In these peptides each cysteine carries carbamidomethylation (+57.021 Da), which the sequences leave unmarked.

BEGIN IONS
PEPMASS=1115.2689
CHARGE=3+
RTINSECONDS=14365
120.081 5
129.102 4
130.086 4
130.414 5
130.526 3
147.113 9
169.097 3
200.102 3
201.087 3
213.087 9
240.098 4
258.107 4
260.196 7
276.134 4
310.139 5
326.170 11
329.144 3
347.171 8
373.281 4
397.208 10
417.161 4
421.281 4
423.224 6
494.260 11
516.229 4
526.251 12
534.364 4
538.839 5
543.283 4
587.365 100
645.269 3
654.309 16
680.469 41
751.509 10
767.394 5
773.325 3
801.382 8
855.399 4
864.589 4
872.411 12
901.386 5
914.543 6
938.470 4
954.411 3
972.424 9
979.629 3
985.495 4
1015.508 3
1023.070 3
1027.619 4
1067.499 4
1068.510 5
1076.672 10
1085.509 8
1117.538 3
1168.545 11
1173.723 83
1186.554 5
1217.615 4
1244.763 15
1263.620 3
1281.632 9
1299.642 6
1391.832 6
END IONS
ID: TEADVEQQALTLPDLAEQFAPPDIAPPLLIK - very likely
Modified residues: none
Elemental formula: C152H243N35O49
Theoretical neutral mass: 3342.7599 Da
Explained intensity: 87%
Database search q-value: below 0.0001
Protein match: Phosphatidylinositol 3-kinase regulatory subunit alpha (PIK3R1, P27986)
Protein positions: 104-134
Precursor neutral mass: 3342.785 Da
Order not fixed by the main ion series: T1-D4, P13-Q18, P22-D23, P26-L28
Peak annotations: 147.113 y1, 260.196 y2, 373.281 y3, 680.469 y6, 751.509 y7, 864.589 y8, 1076.672 y10, 538.839 y10^2, 1173.723 y11, 587.365 y11^2, 1244.763 y12, 1391.832 y13, 1023.070 y19^2, 417.161 b4, 516.229 b5, 645.269 b6, 773.325 b7, 901.386 b8, 972.424 b9, 1085.509 b10, 1186.554 b11, 1299.642 b12, 129.102 y1-H2O, 130.086 y1-NH3, 213.087 b2-H2O, 954.411 b9-H2O, 1067.499 b10-H2O, 1168.545 b11-H2O, 1281.632 b12-H2O, 169.097 AP internal, 200.102 QA internal, 201.087 EA internal, 240.098 EQ-H2O internal, 258.107 EQ internal, 276.134 QF internal, 310.139 PPD internal, 326.170 LPD internal, 329.144 AEQ internal, 347.171 QFA internal, 397.208 PDLA internal, 421.281 PPLL internal, 423.224 PPDI internal, 494.260 PPDIA internal, 526.251 PDLAE internal, 534.364 PPLLI internal, 654.309 PDLAEQ internal, 120.081 imm. F, 1068.510 b10-H2O iso1

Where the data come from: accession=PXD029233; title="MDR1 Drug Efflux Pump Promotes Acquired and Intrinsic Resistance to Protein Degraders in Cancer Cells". The sample was sourced from Homo sapiens. Experimental condition: strain: SUM159; material: cancer cells; resistance: MZ1-resistant; extract: total proteome. Protease for the digest: trypsin. Fragmentation method: HCD.